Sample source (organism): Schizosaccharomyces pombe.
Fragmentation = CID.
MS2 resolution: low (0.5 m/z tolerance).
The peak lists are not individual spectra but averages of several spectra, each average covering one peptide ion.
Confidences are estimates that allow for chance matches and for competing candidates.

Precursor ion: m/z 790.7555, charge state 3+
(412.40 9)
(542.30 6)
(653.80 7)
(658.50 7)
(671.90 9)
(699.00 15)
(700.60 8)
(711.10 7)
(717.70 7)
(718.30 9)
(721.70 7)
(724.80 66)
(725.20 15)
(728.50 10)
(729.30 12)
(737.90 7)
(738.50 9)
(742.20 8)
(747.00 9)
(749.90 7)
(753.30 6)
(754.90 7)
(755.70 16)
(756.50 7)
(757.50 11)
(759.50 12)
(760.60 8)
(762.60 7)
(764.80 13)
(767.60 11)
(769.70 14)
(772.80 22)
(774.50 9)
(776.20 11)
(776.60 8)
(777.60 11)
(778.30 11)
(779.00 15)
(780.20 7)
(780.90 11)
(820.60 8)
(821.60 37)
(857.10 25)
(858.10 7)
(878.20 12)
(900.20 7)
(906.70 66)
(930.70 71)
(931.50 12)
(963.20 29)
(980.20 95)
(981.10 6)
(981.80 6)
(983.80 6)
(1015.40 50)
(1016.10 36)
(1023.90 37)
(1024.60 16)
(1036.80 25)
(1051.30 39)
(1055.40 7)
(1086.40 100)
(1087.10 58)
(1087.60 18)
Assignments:
m/z 671.90: y13^2
m/z 728.50: y14^2 +L
m/z 821.60: y16^2 +GE
m/z 930.70: y18^2 +M[Oxidation]A
m/z 980.20: y19^2 +V
m/z 653.80: y19^3
m/z 1015.40: y20^2 +A
m/z 1051.30: y21^2 +A
m/z 1086.40: y22^2 +A
m/z 724.80: y22^3
m/z 412.40: b5
m/z 658.50: b7 +VM[Oxidation]
m/z 729.30: b8 +A
m/z 738.50: b15^2
m/z 857.10: y17^2 or b18-H2O^2
Match: VVAAAVM[Oxidation]AGELSLC[Carbamidomethyl]SALASGHLVK 90%
Elemental formula: C102H176N28O32S2 | Backbone bonds with an ion: 10 of 23 | Protein: 3-hydroxy-3-methylglutaryl-coenzyme A reductase (hmg1, Q10283) | Location: 993-1016